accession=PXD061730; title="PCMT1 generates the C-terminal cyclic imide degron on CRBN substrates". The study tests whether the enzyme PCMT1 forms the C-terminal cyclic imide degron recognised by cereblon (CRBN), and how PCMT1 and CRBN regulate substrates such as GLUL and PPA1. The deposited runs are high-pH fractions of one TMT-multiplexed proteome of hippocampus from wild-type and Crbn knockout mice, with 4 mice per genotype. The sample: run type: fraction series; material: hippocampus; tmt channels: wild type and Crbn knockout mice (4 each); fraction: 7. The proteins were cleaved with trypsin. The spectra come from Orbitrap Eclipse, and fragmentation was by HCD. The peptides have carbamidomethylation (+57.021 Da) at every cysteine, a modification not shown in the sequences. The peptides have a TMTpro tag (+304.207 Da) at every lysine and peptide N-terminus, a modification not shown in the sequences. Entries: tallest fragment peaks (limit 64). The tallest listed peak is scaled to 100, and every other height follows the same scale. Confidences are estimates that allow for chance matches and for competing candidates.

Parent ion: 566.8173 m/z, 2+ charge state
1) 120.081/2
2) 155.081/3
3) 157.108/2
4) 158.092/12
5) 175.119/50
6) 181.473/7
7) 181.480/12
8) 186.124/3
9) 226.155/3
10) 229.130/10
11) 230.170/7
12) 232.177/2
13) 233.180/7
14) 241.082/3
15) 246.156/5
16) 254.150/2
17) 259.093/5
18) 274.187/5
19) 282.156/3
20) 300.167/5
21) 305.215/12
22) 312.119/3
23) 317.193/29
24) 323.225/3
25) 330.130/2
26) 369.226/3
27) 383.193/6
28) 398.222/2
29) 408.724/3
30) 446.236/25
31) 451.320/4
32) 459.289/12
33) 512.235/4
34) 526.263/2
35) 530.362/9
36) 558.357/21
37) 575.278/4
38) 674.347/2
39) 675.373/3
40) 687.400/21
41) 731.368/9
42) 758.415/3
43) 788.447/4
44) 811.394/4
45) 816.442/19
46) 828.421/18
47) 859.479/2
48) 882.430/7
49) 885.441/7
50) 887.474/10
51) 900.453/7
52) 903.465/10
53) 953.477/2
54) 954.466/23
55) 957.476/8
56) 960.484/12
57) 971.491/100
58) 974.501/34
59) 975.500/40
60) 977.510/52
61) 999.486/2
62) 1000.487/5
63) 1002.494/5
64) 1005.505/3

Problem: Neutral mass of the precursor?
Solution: A neutral mass of 1131.620 Da follows from (m/z − 1.00728) × 2.

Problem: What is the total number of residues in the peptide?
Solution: It has 8 residues.

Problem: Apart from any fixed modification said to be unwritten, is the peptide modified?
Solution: Negative.

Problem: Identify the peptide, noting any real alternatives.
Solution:
  PGVEEAAR (0.99)

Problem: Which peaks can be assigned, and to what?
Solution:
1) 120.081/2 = none
2) 155.081/3 = none
3) 157.108/2 = y1-H2O
4) 158.092/12 = y1-NH3
5) 175.119/50 = y1
6) 181.473/7 = none
7) 181.480/12 = none
8) 186.124/3 = none
9) 226.155/3 = none
10) 229.130/10 = y2-NH3
11) 230.170/7 = none
12) 232.177/2 = none
13) 233.180/7 = none
14) 241.082/3 = none
15) 246.156/5 = y2
16) 254.150/2 = none
17) 259.093/5 = none
18) 274.187/5 = none
19) 282.156/3 = none
20) 300.167/5 = y3-NH3
21) 305.215/12 = cleaved tag
22) 312.119/3 = int(EEA-H2O)
23) 317.193/29 = y3
24) 323.225/3 = none
25) 330.130/2 = int(EEA)
26) 369.226/3 = none
27) 383.193/6 = none
28) 398.222/2 = none
29) 408.724/3 = none
30) 446.236/25 = y4
31) 451.320/4 = none
32) 459.289/12 = b2
33) 512.235/4 = none
34) 526.263/2 = none
35) 530.362/9 = a3
36) 558.357/21 = b3
37) 575.278/4 = y5
38) 674.347/2 = y6
39) 675.373/3 = none
40) 687.400/21 = b4
41) 731.368/9 = y7
42) 758.415/3 = none
43) 788.447/4 = a5
44) 811.394/4 = none
45) 816.442/19 = b5
46) 828.421/18 = none
47) 859.479/2 = a6
48) 882.430/7 = none
49) 885.441/7 = none
50) 887.474/10 = b6
51) 900.453/7 = none
52) 903.465/10 = none
53) 953.477/2 = none
54) 954.466/23 = none
55) 957.476/8 = none
56) 960.484/12 = none
57) 971.491/100 = none
58) 974.501/34 = none
59) 975.500/40 = none
60) 977.510/52 = none
61) 999.486/2 = none
62) 1000.487/5 = none
63) 1002.494/5 = none
64) 1005.505/3 = none

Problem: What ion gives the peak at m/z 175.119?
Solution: Peak at m/z 175.119, assigned y1: the last residue (R), charge 1+.

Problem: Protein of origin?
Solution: NADPH:adrenodoxin oxidoreductase, mitochondrial (Fdxr, Q61578, Mus musculus), residues 291 to 298.